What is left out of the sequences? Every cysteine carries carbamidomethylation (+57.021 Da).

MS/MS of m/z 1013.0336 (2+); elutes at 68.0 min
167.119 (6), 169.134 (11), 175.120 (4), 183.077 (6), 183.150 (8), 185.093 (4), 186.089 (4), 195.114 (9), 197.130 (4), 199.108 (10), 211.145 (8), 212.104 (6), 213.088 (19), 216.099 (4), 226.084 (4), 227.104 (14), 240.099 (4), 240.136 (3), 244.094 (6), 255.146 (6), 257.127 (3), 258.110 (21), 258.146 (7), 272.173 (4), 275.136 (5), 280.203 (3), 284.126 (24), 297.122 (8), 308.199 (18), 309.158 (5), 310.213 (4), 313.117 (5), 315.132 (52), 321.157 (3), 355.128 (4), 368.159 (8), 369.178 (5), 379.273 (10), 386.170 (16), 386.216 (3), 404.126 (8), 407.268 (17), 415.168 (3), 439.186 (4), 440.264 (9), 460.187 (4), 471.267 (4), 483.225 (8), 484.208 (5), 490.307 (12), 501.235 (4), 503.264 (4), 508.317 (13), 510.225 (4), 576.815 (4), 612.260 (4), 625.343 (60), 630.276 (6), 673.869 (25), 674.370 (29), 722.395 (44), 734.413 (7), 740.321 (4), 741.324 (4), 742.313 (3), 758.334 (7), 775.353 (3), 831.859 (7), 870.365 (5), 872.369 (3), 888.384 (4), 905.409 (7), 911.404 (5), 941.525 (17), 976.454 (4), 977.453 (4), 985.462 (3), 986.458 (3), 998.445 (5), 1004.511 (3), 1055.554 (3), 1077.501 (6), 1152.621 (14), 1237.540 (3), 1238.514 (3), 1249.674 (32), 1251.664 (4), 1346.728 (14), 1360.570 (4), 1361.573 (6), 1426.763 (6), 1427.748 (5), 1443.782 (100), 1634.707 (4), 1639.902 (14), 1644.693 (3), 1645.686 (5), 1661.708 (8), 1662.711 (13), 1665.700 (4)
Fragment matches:
| m/z | ion |
|---|---|
| 175.120 | y_1+ +R |
| 272.173 | y_2+ +P |
| 440.264 | y_4+ +PA |
| 674.370 | y_6+ +SF |
| 941.525 | y_9+ +PAV |
| 1152.621 | y_11+ +PN |
| 576.815 | y_11++ |
| 1249.674 | y_12+ +P |
| 625.343 | y_12++ |
| 1346.728 | y_13+ +P |
| 673.869 | y_13++ |
| 1443.782 | y_14+ +P |
| 722.395 | y_14++ |
| 1639.902 | y_16+ +PV |
| 258.110 | b_3+ +(ac)-SAG |
| 315.132 | b_4+ +G |
| 386.170 | b_5+ +A |
| 483.225 | b_6+ +P |
| 255.146 | y_2-NH3+ |
| 1426.763 | y_14-NH3+ |
| 183.077 | b_2-H2O+ |
| 240.099 | b_3-H2O+ |
| 297.122 | b_4-H2O+ |
| 368.159 | b_5-H2O+ |
| 167.119 | int. PP-CO |
| 169.134 | int. PV-CO |
| 186.089 | int. AGG |
| 195.114 | int. PP |
| 197.130 | int. PV |
| 212.104 | int. PN |
| 240.136 | int. AVS-H2O |
| 257.127 | int. AGGA |
| 258.146 | int. AVS |
| 309.158 | int. PPN |
| 503.264 | int. PPPPN |
Best match: (ac)-SAGGAPVPPPPNPAVSFPAPR, firm
Modifications: acetylation on the N-terminus | Formula: C93H141N25O26 | Precursor error: +2.3 ppm | Matched intensity: 59% | Bonds covered: 13 of 20 | Organism: Zalophus californianus | Residues the ladder does not order: S1-G3, P11-N12, P13-V15, S16-F17, P18-A19

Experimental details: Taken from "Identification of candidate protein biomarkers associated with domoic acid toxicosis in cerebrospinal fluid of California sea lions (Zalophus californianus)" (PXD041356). The biological material was derived from Zalophus californianus. Sample conditions: material: cerebrospinal fluid; setting: stranded animals in rehabilitation, collected post-mortem. Digestion protease: trypsin. Mass spectrometer used: Orbitrap Fusion Lumos.